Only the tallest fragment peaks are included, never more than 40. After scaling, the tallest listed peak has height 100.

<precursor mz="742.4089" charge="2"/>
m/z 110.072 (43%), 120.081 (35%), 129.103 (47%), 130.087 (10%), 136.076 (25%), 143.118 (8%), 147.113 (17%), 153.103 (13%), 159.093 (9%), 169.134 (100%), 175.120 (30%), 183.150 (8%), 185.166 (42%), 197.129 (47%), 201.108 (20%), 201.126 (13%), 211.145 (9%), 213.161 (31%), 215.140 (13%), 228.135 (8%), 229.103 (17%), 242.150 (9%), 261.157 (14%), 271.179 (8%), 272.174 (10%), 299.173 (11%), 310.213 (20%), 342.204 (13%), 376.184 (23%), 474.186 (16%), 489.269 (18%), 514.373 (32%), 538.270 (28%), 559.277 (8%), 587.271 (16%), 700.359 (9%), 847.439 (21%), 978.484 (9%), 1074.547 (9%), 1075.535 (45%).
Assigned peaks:
147.11: y1 +K
261.16: y3 +GG
376.18: y4 +N[Deamidated]
489.27: y5 +L
847.44: y8 +MNI
978.48: y9 +M
1075.54: y10 +P
538.27: y10(2+)
213.16: b2 +VL
310.21: b3 +P
129.10: y1-H2O
130.09: y1-NH3
185.17: a2
342.20: int(ILN[Deamidated])
474.19: int(PMMN)
587.27: int(PMMNI)
700.36: int(PMMNIL)
Candidate: VLPVPMMNILN[Deamidated]GGK, very high
Modified residues: deamidation on N11; Theoretical neutral mass: 1482.7938 Da; Mass error: +6.3 ppm; Bonds covered: 9 of 13; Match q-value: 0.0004; Species: Kuenenia stuttgartiensis; Residues whose order the peaks leave open: V1-L2, M7-I9

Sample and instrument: Species in the dataset: Candidatus Kuenenia stuttgartensis and Candidatus Brocadia sapporoensis. The protease here was trypsin. Spectra were acquired by HCD fragmentation; the instrument was Q Exactive.